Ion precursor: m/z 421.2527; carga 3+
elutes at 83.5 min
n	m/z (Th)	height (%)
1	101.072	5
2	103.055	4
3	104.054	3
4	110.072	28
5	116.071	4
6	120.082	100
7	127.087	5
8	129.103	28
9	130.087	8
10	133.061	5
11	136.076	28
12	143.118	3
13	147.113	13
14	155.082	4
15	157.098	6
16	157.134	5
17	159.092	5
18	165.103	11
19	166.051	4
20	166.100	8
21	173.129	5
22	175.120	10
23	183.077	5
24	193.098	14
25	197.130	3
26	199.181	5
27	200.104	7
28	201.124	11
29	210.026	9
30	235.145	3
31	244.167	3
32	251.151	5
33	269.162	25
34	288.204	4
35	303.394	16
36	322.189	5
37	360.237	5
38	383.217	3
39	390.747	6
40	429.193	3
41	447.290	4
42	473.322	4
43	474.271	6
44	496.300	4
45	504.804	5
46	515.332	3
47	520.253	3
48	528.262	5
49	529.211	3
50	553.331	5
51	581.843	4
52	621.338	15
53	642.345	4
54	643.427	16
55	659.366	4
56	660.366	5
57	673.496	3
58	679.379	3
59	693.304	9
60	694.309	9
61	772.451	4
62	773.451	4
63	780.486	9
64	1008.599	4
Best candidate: VGPN(+0.98)LHGLIGRK
Confidence: 0.99
Competing matches: none found
Calculated monoisotopic mass: 1260.7303 Da | Bond coverage: 9 of 11 | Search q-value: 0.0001 | Protein match: Cytochrome c-2 (Cyt-c-p, P84029) | Protein positions: 33-44 | Protein's organism: Drosophila melanogaster
Annotation: imm H (110.072), a(2) (129.103), y(1)-17 (130.087), y(1) (147.113), b(2) (157.098), y(3) (360.237), y(7)^2+ (390.747), y(8)^2+ (447.290), y(4) (473.322), y(9)^2+ (504.804), int. PN(+0.98)LHG (520.253), y(10)^2+ (553.331), y(11)^2+ (581.843), y(6) (643.427), y(7) (780.486), y(9) (1008.599)

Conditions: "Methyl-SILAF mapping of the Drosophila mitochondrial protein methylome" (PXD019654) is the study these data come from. Taxon: Drosophila melanogaster. The proteins had been digested by trypsin. Fragmented by HCD.